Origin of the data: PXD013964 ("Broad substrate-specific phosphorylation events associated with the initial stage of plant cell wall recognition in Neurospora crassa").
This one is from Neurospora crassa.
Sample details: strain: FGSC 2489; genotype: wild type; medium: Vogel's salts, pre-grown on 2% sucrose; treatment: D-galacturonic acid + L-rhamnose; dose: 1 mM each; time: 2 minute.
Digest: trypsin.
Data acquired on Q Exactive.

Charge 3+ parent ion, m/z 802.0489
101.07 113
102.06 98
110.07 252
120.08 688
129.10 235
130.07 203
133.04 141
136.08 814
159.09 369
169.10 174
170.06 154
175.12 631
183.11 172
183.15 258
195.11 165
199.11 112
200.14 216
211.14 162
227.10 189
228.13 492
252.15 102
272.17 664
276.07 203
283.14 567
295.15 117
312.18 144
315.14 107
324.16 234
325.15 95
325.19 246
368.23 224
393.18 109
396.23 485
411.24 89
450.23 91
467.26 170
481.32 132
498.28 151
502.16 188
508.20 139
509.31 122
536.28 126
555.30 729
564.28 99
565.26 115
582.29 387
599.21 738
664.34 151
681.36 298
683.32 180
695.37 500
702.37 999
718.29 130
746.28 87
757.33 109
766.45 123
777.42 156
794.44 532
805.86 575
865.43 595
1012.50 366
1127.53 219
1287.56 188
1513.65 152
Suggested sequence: IPANIADVPPEC(+57.02)DFYFGSVHR (confidence 99%)
PTMs: carbamidomethylation on C12
Elemental formula: C109H158N28O32S
Theoretical neutral mass: 2403.1318 Da
Precursor error: -2.9 ppm
Bonds covered: 16 of 20
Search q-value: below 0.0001
From protein: precorrin-2 dehydrogenase (NCU07585, Q7SBH1)
Species: Neurospora crassa
Precursor neutral mass: 2403.125 Da
Order not shown by the fragments: I1-P2, A3-N4, A6-D7, P10-E11
Assignments:
702.37 y(6)
136.08 immonium Y
599.21 int PPEC(+57.02)D
555.30 y(5)
120.08 immonium F
175.12 y(1)
865.43 y(7)
805.86 y(13)++
283.14 int PAN
794.44 b(8)
695.37 b(7)
228.13 int NI
396.23 b(4)
582.29 int PANIAD
1012.50 y(8)
183.15 a(2)
110.07 immonium H
324.16 int PPE
368.23 a(4)
1127.53 y(9)
200.14 int NI-CO
276.07 int C(+57.02)D
227.10 int PE
502.16 int PEC(+57.02)D
1287.56 y(10)
169.10 int PA
467.26 int PANIA
195.11 int PP
211.14 b(2)
777.42 b(8)-NH3
1513.65 y(12)
498.28 y(4)
312.18 y(2)
133.04 immonium C(cam)
481.32 a(5)
766.45 a(8)
509.31 b(5)
295.15 y(2)-NH3
199.11 int PE-CO
757.33 y(12)++
102.06 immonium E
411.24 y(3)
746.28 int PPEC(+57.02)DF